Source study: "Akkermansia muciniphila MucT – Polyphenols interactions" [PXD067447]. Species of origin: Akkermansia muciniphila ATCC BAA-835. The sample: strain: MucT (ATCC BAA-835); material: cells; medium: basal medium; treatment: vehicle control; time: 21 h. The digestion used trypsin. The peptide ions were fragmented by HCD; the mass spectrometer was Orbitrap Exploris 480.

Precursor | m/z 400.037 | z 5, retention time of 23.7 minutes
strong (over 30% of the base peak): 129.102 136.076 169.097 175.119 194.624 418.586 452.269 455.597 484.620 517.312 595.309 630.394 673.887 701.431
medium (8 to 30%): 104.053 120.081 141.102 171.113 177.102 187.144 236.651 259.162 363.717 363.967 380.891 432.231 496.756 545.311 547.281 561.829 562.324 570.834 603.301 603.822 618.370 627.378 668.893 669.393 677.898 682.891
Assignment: MKTALPTIGIRPTIDGRR, probability 0.90
Chemical formula: C86H154N28O24S | Share of listed intensity explained: 45% | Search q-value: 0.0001 | From protein: L-fucose isomerase (fucI, B2UN39)
Peaks accounted for:
104.053: immonium M
171.113: internal IG
175.119: y1+
194.624: y3++
380.891: y10+++
418.586: y11+++
432.231: b4+
452.269: y12+++
484.620: y13+++
545.311: b5+
561.829: y10-H2O++
562.324: y10-NH3++
570.834: y10++
618.370: y11-H2O++
627.378: y11++
668.893: y12-H2O++
669.393: y12-NH3++
677.898: y12++